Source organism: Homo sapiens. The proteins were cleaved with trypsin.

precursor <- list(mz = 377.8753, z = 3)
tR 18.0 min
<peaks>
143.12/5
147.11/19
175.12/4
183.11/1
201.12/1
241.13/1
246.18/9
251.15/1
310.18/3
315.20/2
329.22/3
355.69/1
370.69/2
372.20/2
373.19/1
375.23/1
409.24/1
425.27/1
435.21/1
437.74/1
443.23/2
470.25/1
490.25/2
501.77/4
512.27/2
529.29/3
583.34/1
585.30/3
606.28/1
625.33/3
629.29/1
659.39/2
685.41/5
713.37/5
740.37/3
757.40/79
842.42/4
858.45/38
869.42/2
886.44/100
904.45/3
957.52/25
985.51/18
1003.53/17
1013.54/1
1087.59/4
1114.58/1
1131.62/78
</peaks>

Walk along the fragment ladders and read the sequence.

Precursor m/z 377.8753 at 3+ works out to 1130.604 Da neutral mass.

y series, reading in from the C-terminus, initial value water plus a proton (19.018):
y1 147.11: +128.09 = K
y2 246.18: +99.07 = V
y3 375.23: +129.05 = E
y4 490.25: +115.02 = D
Whole peptide (MH+) minus the last y ion: 641.36 = a gap of unknown composition

b-ion ladder, read starting at the N-terminus, from a single proton (1.007):
b(n) 373.19: +372.18 = a gap of unknown composition
b(n) 529.29: +156.10 = R
b(n) 757.40: +228.11 = a gap that fits D + L/I, or E + V, or M + P (order open)
b(n) 886.44: +129.04 = E
b(n) 985.51: +99.07 = V
How far from the last b ion to MH+ minus water? 128.09 = K

From b 529.29, y 490.25 and the neutral mass: 113.08 = L/I

That gives [gap 372.18]RLDEVK; these steps do not settle the rest. L = Leu or Ile.

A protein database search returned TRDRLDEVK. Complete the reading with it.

The gap of 372.18 is TRD, calculated 372.176.
The peptide's calculated mass is 1130.604 Da.

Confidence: 0.99
Annotation: 886.44 b7+, 757.40 b6+, 1131.62 precursor+, 858.45 a7+, 957.52 a8+, 147.11 y1+, 985.51 b8+, 246.18 y2+, 529.29 b4+, 740.37 b6-NH3+, 372.20 precursor-NH3+++, 869.42 b7-NH3+, 490.25 y4+, 370.69 b6-NH3++, 373.19 b3+, 375.23 y3+, 437.74 y7++, 1013.54 y8-NH3+, 435.21 b7-NH3++, 241.13 b2-NH3+